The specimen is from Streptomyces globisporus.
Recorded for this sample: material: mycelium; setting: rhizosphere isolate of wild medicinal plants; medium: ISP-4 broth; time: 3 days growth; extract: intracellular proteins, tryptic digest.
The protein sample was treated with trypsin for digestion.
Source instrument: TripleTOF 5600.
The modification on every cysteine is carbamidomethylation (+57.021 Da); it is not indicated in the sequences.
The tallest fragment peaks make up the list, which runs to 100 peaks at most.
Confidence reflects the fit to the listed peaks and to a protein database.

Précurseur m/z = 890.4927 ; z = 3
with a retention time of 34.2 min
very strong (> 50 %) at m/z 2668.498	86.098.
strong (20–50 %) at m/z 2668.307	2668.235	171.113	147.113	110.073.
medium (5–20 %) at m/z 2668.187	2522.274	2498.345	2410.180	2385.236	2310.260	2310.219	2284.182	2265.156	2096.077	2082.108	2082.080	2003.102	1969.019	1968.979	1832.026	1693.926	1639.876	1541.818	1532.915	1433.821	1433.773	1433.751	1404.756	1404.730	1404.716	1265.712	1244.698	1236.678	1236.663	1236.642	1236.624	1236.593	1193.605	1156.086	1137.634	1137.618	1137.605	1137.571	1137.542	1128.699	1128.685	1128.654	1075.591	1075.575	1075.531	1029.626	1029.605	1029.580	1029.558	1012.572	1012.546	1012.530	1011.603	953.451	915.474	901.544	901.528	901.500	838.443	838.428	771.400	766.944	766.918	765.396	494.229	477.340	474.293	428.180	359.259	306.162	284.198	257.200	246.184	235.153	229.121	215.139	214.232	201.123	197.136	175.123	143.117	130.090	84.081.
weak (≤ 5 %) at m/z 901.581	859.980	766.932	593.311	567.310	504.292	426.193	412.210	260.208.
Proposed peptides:
1. VALTSTAGHIADVPAHVQGSGLIDIVK	0.99
Modified residues: none
Error: +0.5 ppm
Matched intensity: 32%
Measured neutral mass: 2668.456 Da
Peaks accounted for:
84.081	imm K-NH3
86.098	imm L/I
110.073	imm H
143.117	a2
147.113	y1
171.113	b2
246.184	y2
284.198	b3
359.259	y3
474.293	y4
766.944	y15++
771.400	b16++
838.443	b9
859.980	y17++
901.528	y9
1011.603	y10-H2O
1012.572	y10-NH3
1029.605	y10
1128.654	y11
1137.605	b12
1156.086	b24++
1236.663	b13
1265.712	y12
1404.756	b15
1433.821	y14
1541.818	b16
1832.026	y18